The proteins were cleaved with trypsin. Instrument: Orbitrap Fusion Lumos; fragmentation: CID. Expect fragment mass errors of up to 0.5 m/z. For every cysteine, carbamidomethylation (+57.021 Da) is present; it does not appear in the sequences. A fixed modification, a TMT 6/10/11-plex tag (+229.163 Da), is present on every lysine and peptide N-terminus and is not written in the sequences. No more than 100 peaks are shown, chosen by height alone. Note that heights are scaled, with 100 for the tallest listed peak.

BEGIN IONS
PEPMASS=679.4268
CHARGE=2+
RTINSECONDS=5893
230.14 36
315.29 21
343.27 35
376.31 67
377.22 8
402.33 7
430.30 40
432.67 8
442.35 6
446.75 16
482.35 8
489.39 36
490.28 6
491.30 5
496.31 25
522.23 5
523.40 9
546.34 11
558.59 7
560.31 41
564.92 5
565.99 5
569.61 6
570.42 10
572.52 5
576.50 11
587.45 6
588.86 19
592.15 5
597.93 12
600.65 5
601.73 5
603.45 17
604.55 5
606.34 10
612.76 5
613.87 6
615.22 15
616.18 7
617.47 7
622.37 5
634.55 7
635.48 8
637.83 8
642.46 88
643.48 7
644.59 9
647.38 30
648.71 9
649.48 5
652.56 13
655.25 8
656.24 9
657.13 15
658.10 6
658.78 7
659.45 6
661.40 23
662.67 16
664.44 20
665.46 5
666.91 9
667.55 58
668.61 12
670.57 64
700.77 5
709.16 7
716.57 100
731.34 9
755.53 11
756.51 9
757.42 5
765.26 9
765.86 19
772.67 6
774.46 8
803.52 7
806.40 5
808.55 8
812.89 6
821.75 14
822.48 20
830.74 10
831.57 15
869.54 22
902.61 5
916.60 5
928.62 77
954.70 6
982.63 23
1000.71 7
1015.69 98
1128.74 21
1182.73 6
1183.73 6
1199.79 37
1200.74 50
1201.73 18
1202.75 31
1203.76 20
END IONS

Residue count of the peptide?
Peptide length = 8 residues.

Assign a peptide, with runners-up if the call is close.
ISPDLNIK
Assignment confidence: 0.99
Competing matches: none found

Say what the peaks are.
y(4) (716.57), y(7) (1015.69), b(4) (642.46), y(6) (928.62), y(1) (376.31), p-H2O++ (670.57), b(2) (430.30), y(2) (489.39), b(1) (343.27), b(7) (982.63), b(6) (869.54), a(1) (315.29), y(3) (603.45), y(5) (831.57), b(5) (755.53), y(1) isotope (377.22), b(4) isotope (643.48), a(2) (402.33), y(2) isotope (490.28), y(3) isotope (604.55)

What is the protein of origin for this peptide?
Cell division cycle-associated protein 2 (CDCA2, Q69YH5), residues 755 to 762.

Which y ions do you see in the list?
y1, y2, y3, y4, y5, y6 and y7.

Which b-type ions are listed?
b1, b2, b4, b5, b6 and b7.

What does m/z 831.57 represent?
The peak at m/z 831.57 is the ion y(5), which here means the last 5 residues (DLNIK), charge 1+.